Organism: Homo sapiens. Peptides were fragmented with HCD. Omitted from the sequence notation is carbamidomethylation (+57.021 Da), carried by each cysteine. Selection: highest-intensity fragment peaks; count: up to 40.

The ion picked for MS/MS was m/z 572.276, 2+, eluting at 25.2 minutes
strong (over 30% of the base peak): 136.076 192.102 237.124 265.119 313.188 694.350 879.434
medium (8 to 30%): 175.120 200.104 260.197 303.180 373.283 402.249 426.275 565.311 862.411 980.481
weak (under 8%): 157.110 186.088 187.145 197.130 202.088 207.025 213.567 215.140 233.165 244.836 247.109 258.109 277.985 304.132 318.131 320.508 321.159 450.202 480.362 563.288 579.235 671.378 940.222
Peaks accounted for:
- imm. Y, 136.08
- y1-H2O, 157.11
- y1, 175.12
- int(GQ), 186.09
- a2, 237.12
- b2-H2O, 247.11
- int(QE), 258.11
- b2, 265.12
- y2, 303.18
- b3-H2O, 304.13
- y3, 402.25
- b4, 450.20
- y4, 565.31
- b5, 579.24
- y5, 694.35
- y7-NH3, 862.41
- y7, 879.43
- y8, 980.48
Leading candidate: YTGQEYVQR, 99%
Modifications: none; Molecular formula: C50H74N14O17; Protein match: V-type proton ATPase 116 kDa subunit a 2 (ATP6V0A2, Q9Y487); Position in protein: 642-650; Taxon: Homo sapiens; Precursor neutral mass: 1142.537 Da; Order taken from the database: G3-Q4